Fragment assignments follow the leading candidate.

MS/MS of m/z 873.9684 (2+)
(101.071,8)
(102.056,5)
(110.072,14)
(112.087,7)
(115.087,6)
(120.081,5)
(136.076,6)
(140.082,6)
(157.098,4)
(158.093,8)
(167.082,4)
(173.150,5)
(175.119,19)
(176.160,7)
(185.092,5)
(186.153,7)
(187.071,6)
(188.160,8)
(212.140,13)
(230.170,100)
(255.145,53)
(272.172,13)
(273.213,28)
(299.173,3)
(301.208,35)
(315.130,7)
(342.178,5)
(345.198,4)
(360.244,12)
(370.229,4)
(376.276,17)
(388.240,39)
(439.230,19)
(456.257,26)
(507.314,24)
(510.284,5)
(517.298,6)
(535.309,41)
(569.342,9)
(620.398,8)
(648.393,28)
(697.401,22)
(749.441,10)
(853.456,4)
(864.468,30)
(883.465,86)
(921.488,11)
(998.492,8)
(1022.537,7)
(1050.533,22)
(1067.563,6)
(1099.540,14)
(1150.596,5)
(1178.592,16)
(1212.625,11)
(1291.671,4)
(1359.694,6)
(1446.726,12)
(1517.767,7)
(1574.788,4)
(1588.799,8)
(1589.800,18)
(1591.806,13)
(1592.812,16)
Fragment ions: 175.12 -> y1 | 272.17 -> y2 | 456.26 -> y4 | 569.34 -> y5 | 697.40 -> y6 | 883.47 -> y8 | 998.49 -> y9 | 1099.54 -> y10 | 1212.63 -> y11 | 1359.69 -> y12 | 1446.73 -> y13 | 301.21 -> b1 | 388.24 -> b2 | 535.31 -> b3 | 648.39 -> b4 | 749.44 -> b5 | 864.47 -> b6 | 921.49 -> b7 | 1050.53 -> b8 | 1178.59 -> b9 | 1291.67 -> b10 | 158.09 -> y1-NH3 | 255.15 -> y2-NH3 | 342.18 -> y3-NH3 | 439.23 -> y4-NH3 | 370.23 -> b2-H2O | 517.30 -> b3-H2O | 273.21 -> a1 | 360.24 -> a2 | 507.31 -> a3 | 620.40 -> a4 | 1022.54 -> a8 | 1150.60 -> a9 | 157.10 -> PS-CO internal | 167.08 -> PS-H2O internal | 185.09 -> PS internal | 187.07 -> GE internal | 315.13 -> GEQ internal | 101.07 -> imm. Q | 102.06 -> imm. E | 112.09 -> imm. R-NH3 | 120.08 -> imm. F | 230.17 -> cleaved tag
Proposed peptide: (tmt)-ASFITDGEQLPSPR [near certain, 99%]
Modifications: a TMT 6/10/11-plex tag on the N-terminus | Chemical formula: C74[13C]4H124N19[15N]O25 | Error: +4.1 ppm | Bonds covered: 12 of 13 | Observed mass: 1745.922 Da

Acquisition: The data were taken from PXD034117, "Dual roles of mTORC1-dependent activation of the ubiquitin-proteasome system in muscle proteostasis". The sample was sourced from Mus musculus. Recorded for this sample: material: skeletal muscle. Proteins were subjected to digestion with trypsin. The data come from Q Exactive HF.